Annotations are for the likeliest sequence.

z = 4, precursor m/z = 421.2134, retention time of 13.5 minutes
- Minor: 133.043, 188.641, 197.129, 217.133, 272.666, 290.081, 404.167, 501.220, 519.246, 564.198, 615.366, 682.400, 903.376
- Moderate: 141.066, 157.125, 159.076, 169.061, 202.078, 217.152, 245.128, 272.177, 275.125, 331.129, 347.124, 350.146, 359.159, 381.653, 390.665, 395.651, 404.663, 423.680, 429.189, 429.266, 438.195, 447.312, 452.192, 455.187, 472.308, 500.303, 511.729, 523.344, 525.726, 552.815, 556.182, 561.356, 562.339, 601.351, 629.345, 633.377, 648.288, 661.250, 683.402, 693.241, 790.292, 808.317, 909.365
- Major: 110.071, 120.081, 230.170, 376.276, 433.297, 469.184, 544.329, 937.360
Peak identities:
110.071	H immonium
120.081	F immonium
133.043	C(cam) immonium
188.641	y1(2+)
217.133	a2
217.152	y2(2+)
230.170	intact tag
245.128	b2
272.666	y3-NH3(2+)
275.125	int. HH
290.081	int. EC[Carbamidomethyl]
376.276	y1
404.167	int. HHE
404.663	b6(2+)
433.297	y2
469.184	b7(2+)
501.220	int. PHHE
519.246	b4
525.726	b8(2+)
544.329	y3-NH3
556.182	int. HEC[Carbamidomethyl]E
561.356	y3
564.198	int. HHEC[Carbamidomethyl]
615.366	y4-NH3
648.288	b5
661.250	int. PHHEC[Carbamidomethyl]
790.292	int. PHHEC[Carbamidomethyl]E
808.317	b6
909.365	a7
937.360	b7
Best candidate: FPHHEC[Carbamidomethyl]EIAQGK[TMT6plex]
Conf.: 99%
Chemical formula: C71[13C]4H113N20[15N]O21S; Monoisotopic mass: 1680.8245 Da; Mass error: -0.0 ppm; Share of listed intensity explained: 63%; Cleavages seen: 9 of 11; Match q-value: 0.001; Neutral mass: 1680.824 Da; Order taken from the database: F1-P2

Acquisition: Source species: Chryseobacterium sp. P567. Proteins were proteolysed with trypsin. Fragmentation: HCD; instrument: Orbitrap Exploris 480.